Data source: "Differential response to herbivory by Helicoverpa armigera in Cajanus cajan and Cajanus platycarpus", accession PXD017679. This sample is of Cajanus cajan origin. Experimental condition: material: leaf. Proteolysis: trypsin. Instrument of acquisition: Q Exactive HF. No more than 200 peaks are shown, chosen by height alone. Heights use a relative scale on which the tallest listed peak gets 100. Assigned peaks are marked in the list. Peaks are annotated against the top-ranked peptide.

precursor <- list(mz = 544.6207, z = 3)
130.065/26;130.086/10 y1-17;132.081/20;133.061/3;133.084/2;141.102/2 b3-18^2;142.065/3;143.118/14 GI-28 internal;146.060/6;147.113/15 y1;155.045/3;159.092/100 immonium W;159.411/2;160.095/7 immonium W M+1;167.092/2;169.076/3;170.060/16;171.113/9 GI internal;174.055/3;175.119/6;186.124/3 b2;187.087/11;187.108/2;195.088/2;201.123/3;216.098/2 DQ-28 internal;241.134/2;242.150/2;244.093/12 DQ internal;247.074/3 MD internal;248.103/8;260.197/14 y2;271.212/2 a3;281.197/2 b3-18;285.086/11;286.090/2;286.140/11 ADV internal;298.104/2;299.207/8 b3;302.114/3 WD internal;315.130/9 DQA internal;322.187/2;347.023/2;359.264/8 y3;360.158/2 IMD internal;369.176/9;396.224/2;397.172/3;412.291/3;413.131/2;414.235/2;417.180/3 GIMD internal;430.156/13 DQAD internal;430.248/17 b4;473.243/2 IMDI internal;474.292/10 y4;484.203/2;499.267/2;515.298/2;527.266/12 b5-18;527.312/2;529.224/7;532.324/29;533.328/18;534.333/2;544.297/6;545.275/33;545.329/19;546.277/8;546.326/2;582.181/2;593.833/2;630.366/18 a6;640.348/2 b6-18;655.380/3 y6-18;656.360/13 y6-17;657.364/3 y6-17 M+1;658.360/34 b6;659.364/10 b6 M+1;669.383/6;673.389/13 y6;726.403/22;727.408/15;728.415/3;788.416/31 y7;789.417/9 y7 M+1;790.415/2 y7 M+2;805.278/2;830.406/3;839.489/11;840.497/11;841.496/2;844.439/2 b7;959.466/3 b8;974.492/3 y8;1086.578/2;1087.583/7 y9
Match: KGIMDIWDQADVIK
Confidence: 99%
Mods: none
Formula: C73H118N18O22S
Theoretical neutral mass: 1630.8389 Da
Mass error: +0.9 ppm
Explained intensity: 54%
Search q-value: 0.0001
Source protein: fructokinase (KK1_037348, A0A151RF89)
Location: 171-184
Protein's organism: Cajanus cajan
Precursor neutral mass: 1630.840 Da
Residues whose order the peaks leave open: K1-G2, Q9-A10